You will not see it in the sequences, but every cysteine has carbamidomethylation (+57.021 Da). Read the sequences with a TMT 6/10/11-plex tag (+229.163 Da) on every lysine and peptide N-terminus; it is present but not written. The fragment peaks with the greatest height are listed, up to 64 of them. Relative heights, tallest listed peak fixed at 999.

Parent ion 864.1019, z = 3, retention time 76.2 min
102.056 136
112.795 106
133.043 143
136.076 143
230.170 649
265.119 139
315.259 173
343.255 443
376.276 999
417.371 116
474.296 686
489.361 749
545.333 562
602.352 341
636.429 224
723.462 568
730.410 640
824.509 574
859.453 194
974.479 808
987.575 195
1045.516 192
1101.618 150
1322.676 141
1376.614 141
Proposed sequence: LMAGQEDANGCINYTSFIK
Confidence: 0.99
Mods: only the fixed ones | Error: -5.2 ppm | Cleavages seen: 16 of 18 | Protein's organism: Danio rerio | Order not shown by the fragments: N9-C11
Peak assignments: y1 = 376.276, b7 = 974.479, y2 = 489.361, b2 = 474.296, intact tag = 230.170, b5 = 730.410, y5 = 824.509, y4 = 723.462, b3 = 545.333, b1 = 343.255, b4 = 602.352, y3 = 636.429, y6 = 987.575, b6 = 859.453, b8 = 1045.516, a1 = 315.259, y7 = 1101.618, immonium Y = 136.076, immonium C(cam) = 133.043, b11 = 1376.614, int. YT = 265.119, immonium E = 102.056

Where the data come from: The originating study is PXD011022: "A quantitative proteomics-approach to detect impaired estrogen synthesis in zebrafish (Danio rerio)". The sample was taken from Danio rerio. Digestion of the proteins employed trypsin. Tandem mass spectra were obtained on Q Exactive.